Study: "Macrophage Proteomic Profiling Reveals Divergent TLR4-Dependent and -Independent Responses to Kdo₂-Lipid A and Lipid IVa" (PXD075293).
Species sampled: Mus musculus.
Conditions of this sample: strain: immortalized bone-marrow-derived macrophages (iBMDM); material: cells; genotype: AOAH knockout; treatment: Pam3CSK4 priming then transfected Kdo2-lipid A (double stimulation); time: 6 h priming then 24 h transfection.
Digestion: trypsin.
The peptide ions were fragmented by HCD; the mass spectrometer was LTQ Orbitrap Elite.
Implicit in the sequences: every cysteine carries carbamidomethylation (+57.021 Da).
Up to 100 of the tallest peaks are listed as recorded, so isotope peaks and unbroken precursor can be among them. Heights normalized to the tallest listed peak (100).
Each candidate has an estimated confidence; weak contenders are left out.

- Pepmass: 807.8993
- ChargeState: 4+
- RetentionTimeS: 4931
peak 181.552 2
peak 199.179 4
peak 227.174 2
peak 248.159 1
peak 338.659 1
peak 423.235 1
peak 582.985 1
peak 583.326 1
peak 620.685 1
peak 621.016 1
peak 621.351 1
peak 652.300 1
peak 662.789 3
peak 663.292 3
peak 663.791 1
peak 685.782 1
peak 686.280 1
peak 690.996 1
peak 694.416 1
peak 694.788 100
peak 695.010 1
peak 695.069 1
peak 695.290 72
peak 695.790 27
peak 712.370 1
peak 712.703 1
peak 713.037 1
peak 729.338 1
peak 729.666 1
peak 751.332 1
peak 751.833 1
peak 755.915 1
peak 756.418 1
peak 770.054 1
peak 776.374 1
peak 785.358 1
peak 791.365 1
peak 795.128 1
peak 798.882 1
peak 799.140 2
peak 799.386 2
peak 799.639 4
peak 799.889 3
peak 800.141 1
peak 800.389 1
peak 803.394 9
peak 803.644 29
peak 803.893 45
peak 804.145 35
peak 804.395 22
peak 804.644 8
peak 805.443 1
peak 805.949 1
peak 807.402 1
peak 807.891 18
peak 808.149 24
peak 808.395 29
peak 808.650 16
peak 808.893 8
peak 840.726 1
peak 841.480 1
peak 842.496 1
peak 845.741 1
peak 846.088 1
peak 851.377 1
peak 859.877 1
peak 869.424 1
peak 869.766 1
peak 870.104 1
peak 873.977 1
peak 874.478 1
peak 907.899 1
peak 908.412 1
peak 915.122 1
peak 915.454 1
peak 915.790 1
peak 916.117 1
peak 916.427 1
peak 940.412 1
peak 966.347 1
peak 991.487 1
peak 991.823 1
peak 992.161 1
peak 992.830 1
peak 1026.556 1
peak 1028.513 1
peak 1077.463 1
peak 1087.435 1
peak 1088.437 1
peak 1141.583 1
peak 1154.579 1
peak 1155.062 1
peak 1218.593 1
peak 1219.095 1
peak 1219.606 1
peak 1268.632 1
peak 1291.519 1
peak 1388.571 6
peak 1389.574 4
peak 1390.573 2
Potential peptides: {"QQTQHAVEGDCDIHVLKQDGQFSVLFTK": "60%"}
What each peak is:
parent-NH3^4 isotope 803.893
parent-NH3^4 2nd isotope 804.145
parent-NH3^4 803.644
parent-NH3^4 3rd isotope 804.395
parent-H2O^4 803.394
y26^3 2nd isotope 992.161
y18^3 isotope 712.703
y7 841.480
y15^2 873.977
y26^3 isotope 991.823
y18^3 712.370
y24^3 isotope 915.454
y16^3 isotope 621.016
y26^3 991.487
y16^3 620.685
y21^2 isotope 1219.095
y18^3 2nd isotope 713.037
y6 694.416
y24^3 2nd isotope 915.790
y16^3 2nd isotope 621.351
y13^2 755.915
y9 1026.556
b7-NH3 776.374
y15^2 isotope 874.478
y21^2 1218.593
b16^2 916.427
y14^2 805.443
y23^3 2nd isotope 870.104
y13^2 isotope 756.418
b16-NH3^2 907.899
y14^2 isotope 805.949
b15-NH3^2 851.377
y21^2 2nd isotope 1219.606
y23^3 869.424
b10-NH3 1077.463
y10 1141.583
b6-H2O^2 338.659
y24^3 3rd isotope 916.117
y2 248.159
y24^3 915.122
b15^2 859.877
b22^3 845.741
y23^3 isotope 869.766
y15^3 582.985
Likely co-fragmented peptide: IIPGFM(ox)CQGGDFTR, 2+, precursor 807.87. Ions: b2 227.174, y3 423.235, y9 1087.435, y11 1291.519, y12 1388.571